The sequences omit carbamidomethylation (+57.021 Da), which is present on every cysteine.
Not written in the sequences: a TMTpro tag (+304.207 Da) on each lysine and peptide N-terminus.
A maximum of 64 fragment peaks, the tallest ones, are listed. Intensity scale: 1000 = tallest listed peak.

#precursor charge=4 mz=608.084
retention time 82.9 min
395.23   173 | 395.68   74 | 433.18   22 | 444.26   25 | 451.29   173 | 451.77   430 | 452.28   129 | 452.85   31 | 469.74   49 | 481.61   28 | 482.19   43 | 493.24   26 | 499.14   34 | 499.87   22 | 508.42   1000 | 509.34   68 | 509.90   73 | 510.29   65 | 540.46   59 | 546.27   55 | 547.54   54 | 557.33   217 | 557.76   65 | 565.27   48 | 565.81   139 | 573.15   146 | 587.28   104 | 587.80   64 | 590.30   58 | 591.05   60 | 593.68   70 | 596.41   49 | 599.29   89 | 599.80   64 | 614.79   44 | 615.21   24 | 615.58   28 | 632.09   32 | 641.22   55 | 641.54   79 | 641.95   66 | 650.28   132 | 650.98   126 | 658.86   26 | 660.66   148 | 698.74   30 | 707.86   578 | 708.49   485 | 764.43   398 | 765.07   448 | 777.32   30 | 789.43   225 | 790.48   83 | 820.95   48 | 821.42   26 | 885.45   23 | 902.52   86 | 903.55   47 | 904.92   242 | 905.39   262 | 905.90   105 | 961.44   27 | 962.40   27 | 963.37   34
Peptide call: GALNELIDADPEHELGK 0.99
Molecular formula: C94[13C]14H175N23[15N]4O35 | Matched intensity: 42% | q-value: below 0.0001 | From protein: Mannose-6-phosphate isomerase (KY5_3190c, A0A291Q9G4) | Organism: Streptomyces formicae | Neutral mass: 2428.307 Da
Fragment matches:
y1: 451.29
y2: 508.42
y2+i: 509.34
b3: 546.27
b8^2: 565.81
y9^2 or b10-H2O^2: 650.28
y10^2 or b11^2: 707.86
y11^2: 764.43
b5: 789.43
b5+i: 790.48
b6: 902.52
b6+i: 903.55
b14^2: 905.39

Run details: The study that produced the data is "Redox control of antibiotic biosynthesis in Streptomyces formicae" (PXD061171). The sample comes from Streptomyces formicae. Conditions of this sample: material: whole-cell biomass; medium: SFM agar; time: 5 days growth. Cleaved with trypsin. The fragmentation method was CID, and the measurements were made on Orbitrap Eclipse. The fragment scans are low resolution (about ±0.5 m/z).